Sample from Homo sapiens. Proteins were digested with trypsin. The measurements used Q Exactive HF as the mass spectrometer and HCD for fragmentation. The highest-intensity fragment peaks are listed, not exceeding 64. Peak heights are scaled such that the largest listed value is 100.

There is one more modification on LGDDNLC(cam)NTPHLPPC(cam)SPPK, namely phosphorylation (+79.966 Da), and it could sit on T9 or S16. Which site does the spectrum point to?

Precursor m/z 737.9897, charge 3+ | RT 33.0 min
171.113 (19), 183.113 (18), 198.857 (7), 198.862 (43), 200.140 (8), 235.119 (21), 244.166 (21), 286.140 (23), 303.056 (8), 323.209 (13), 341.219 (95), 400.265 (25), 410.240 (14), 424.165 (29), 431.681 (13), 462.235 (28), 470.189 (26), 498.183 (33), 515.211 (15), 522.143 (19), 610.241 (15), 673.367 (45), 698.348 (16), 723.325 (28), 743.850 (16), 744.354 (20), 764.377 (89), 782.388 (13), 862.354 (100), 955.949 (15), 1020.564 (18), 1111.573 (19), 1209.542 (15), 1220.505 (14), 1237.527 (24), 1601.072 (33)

The modification is located at S16, i.e. LGDDNLC(cam)NTPHLPPC(cam)S(ph)PPK. y7 at 862.354, y10 at 1209.542 and b11 at 1237.527 can be matched with the modification on S16, but not with it on T9.

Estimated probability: 99%
Annotation: 244.166: y2, 341.219: y3, 862.354: y7, 431.681: y7(2+), 1209.542: y10, 171.113: b2, 286.140: b3, 515.211: b5, 1237.527: b11, 323.209: y3-H2O, 410.240: y4-H3PO4, 764.377: y7-H3PO4, 1111.573: y10-H3PO4, 743.850: y13-H3PO4(2+), 498.183: b5-NH3, 1220.505: b11-NH3, 235.119: internal PH, 522.143: internal PPC(cam)S(ph), 744.354: y13-H3PO4(2+)+i